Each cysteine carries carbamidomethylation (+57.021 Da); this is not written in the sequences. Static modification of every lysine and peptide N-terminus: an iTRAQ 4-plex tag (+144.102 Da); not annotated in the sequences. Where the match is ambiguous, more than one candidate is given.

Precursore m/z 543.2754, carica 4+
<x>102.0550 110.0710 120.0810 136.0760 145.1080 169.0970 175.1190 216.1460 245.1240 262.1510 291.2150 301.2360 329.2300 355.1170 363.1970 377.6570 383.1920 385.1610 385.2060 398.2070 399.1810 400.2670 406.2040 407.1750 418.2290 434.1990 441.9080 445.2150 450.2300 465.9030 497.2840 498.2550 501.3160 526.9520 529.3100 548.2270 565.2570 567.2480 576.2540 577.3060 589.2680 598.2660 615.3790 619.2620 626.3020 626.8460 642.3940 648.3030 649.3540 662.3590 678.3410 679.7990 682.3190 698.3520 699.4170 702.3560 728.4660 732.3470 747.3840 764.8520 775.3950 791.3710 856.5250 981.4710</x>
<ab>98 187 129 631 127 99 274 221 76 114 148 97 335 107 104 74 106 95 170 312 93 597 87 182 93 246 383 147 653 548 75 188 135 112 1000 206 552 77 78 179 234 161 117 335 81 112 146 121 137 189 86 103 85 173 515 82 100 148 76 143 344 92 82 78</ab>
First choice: AIAELGIYPAVDPLDSTSR, carrying a calcium ion in place of two protons (+37.947 Da) at an undetermined site
Confidence: 0.90
Protein's organism: Mus musculus
Fragment matches:
| m/z | ion |
|---|---|
| 175.1190 | y1 +R |
| 262.1510 | y2 +S |
| 363.1970 | y3 +T |
| 450.2300 | y4 +S |
| 565.2570 | y5 +D |
| 678.3410 | y6 +L |
| 775.3950 | y7 +P |
| 598.2660 | y11²⁺ |
| 679.7990 | y12²⁺ +Y |
| 764.8520 | y14²⁺ +GI |
| 216.1460 | b1 +A |
| 329.2300 | b2 +I |
| 400.2670 | b3 +A |
| 529.3100 | b4 +E |
| 642.3940 | b5 +L |
| 699.4170 | b6 +G |
| 245.1240 | y2-NH3 |
| 548.2270 | y5-NH3 |
| 301.2360 | a2 |
| 501.3160 | a4 |
| 169.0970 | internal PA |
| 102.0550 | imm(E) |
| 136.0760 | imm(Y) |
| 145.1080 | intact tag |

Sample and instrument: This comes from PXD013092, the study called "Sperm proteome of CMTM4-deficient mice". The analysed material came from Mus musculus. Sample details: material: sperm; itraq mix: Cmtm4 knockout and wild type. Cleaved with trypsin. MS/MS acquired on Q Exactive.